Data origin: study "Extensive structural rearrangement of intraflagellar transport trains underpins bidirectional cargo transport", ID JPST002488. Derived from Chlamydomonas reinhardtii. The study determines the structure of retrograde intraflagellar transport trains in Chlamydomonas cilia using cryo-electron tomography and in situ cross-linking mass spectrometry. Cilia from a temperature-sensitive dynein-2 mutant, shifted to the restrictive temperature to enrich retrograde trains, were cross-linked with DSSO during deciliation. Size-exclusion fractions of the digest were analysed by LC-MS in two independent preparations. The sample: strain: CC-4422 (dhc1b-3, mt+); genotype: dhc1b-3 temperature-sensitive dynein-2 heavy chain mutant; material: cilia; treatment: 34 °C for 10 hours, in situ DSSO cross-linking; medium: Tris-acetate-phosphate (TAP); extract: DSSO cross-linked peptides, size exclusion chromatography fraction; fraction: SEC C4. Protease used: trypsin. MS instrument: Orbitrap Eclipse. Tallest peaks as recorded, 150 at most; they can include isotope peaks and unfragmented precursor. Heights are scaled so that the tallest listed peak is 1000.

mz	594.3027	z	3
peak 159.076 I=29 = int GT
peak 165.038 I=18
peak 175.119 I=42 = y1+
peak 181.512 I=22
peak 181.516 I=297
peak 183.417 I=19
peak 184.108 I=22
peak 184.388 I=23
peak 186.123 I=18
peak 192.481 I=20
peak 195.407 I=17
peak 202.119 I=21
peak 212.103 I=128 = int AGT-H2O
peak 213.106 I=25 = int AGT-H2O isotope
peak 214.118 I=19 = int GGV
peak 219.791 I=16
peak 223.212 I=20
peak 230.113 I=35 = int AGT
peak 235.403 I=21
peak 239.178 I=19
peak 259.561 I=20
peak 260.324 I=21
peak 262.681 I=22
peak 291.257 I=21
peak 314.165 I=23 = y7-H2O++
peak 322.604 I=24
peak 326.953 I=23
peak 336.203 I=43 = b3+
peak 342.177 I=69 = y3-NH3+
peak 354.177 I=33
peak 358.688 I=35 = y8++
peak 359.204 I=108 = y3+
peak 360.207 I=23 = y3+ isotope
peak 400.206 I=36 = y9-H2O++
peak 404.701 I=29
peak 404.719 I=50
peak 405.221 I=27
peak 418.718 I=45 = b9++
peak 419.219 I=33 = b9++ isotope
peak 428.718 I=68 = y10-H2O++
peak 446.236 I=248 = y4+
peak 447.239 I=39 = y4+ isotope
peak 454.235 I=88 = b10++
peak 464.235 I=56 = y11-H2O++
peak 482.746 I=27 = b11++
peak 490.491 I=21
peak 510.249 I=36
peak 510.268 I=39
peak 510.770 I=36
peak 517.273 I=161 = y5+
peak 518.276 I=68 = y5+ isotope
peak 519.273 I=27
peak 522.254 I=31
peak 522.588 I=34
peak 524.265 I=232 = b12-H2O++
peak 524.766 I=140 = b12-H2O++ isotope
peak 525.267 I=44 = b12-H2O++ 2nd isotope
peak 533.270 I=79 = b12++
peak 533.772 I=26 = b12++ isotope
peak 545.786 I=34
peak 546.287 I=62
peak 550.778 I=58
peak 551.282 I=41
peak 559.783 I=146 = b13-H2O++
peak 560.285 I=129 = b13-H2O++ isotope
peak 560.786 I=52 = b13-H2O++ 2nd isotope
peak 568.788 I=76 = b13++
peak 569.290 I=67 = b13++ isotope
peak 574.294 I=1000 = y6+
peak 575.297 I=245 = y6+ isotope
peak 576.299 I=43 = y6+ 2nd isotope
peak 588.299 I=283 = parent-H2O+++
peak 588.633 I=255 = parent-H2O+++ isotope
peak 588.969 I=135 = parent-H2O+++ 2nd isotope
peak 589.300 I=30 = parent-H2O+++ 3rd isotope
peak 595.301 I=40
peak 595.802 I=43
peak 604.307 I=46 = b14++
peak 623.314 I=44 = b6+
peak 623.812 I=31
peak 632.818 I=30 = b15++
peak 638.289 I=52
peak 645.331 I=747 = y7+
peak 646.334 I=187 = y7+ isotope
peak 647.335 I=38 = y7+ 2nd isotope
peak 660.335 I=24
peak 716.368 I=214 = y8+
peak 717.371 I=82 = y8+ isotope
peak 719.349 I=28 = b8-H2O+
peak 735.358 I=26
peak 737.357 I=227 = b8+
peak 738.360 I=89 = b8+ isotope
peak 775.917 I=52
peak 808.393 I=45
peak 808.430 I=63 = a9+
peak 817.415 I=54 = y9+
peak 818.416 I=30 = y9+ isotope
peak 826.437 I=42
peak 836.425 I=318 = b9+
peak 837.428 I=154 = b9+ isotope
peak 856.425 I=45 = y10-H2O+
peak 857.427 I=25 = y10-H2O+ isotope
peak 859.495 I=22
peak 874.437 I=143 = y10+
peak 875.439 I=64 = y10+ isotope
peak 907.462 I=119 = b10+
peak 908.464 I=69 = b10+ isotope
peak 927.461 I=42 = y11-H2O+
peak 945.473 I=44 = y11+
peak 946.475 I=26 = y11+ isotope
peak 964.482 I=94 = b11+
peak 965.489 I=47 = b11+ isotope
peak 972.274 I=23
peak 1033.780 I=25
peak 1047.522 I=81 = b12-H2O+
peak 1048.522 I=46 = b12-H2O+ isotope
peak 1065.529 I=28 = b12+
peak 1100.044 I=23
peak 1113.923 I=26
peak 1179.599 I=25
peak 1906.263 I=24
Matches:
#1 VVHGTEGGVAGTAAGASPSR (confidence 99%)
Calculated monoisotopic mass: 1779.8864 Da
Matched intensity: 81%
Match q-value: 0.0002
From protein: Cyclic nucleotide-binding domain-containing protein (CHLRE_08g367950v5, A0A2K3DH11)
Organism: Chlamydomonas reinhardtii
Order taken from the database: V1-H3, G4-E6, P18-S19